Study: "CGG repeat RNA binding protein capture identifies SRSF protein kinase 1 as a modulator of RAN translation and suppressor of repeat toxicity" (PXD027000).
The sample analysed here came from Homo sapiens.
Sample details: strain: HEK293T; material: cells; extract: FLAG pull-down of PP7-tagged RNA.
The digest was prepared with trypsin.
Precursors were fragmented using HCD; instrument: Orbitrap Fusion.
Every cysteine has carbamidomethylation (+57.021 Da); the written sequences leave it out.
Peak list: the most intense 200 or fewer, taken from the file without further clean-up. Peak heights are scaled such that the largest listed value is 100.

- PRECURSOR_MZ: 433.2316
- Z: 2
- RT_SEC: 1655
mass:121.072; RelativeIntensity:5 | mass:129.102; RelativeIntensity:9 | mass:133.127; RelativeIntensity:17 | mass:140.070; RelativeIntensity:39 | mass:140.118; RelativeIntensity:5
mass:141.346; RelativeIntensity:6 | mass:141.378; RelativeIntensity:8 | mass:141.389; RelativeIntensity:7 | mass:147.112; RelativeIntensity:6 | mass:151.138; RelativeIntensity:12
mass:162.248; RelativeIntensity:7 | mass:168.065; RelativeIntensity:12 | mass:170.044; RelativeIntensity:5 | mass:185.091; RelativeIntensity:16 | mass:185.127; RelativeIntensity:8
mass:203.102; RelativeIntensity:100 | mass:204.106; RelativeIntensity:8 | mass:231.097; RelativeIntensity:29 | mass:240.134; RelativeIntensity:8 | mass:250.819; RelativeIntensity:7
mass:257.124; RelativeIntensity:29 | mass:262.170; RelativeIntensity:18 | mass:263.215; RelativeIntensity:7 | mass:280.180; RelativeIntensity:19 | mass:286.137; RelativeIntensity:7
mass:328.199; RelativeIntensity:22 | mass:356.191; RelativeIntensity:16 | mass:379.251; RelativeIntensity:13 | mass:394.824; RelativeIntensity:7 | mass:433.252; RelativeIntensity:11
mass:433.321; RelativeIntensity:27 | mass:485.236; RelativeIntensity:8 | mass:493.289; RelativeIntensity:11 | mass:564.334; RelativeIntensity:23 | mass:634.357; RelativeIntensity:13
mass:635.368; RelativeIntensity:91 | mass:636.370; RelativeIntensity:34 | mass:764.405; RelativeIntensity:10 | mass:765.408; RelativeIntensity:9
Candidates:
1. TEAANVEK(+4.03): confident, 99%
Mods: a SILAC label on K8; Chemical formula: C35H56[2H]4N10O15; Precursor mass error: -0.5 ppm; Cleavages seen: 7 of 7; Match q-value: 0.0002; Neutral mass: 864.449 Da; Residues the ladder does not order: none
Peak assignments: 133.13 -> y1-H2O+, 151.14 -> y1+, 203.10 -> a2+, 204.11 -> a2+ 13C, 231.10 -> b2+, 257.12 -> int. AAN, 262.17 -> y2-H2O+, 280.18 -> y2+, 356.19 -> int. AANV, 379.25 -> y3+, 493.29 -> y4+, 564.33 -> y5+, 635.37 -> y6+, 636.37 -> y6+ 13C, 764.41 -> y7+, 765.41 -> y7+ 13C